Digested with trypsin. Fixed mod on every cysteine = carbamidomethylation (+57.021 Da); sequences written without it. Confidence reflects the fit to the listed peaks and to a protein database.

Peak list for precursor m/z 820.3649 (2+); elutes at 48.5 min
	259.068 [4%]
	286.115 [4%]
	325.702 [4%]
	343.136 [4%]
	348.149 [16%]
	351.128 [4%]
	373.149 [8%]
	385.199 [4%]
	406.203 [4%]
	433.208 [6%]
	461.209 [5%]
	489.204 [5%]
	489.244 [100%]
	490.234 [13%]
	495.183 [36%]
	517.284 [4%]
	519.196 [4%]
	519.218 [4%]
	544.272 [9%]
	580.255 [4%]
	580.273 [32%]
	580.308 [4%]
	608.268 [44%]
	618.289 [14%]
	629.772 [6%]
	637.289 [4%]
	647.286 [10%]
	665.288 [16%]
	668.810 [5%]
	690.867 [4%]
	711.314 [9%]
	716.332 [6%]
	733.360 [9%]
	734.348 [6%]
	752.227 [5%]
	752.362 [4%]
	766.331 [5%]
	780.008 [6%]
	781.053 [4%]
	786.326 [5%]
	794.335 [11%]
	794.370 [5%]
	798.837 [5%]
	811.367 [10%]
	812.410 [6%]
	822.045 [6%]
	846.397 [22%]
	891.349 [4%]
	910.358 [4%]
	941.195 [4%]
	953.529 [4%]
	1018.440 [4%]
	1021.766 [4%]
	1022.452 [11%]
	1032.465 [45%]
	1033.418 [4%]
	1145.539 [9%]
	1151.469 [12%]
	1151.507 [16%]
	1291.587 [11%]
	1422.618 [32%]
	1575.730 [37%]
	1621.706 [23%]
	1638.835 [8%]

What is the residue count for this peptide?
A total of 14 residues.

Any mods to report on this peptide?
Yep: oxidation on M4.

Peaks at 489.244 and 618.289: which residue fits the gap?
The residue mass of glutamate (E) is 129.043, which matches the gap of 129.045.

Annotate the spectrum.
489.244 (y4), 618.289 (y5 +E), 846.397 (y7 +DL), 1032.465 (y9 +GE), 1145.539 (y10 +L), 711.314 (y12++ +EM(ox)), 348.149 (b3 +FAE), 495.183 (b4 +M(ox)), 608.268 (b5 +L), 665.288 (b6 +G), 794.335 (b7 +E), 1022.452 (b9 +DL), 1151.507 (b10 +E), 544.272 (b5-CH4SO), 647.286 (b6-H2O), 891.349 (b8-H2O), 580.273 (a5), 811.367 (p-H2O++)

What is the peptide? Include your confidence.
FAEM(ox)LGEDLEPNMK
Confidence: high

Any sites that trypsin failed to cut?
Zero.

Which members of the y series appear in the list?
y4, y5, y7, y9, y10 and y12.

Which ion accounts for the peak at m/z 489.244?
The identity of the m/z 489.244 peak is y4: the last 4 residues (PNMK), charge 1+.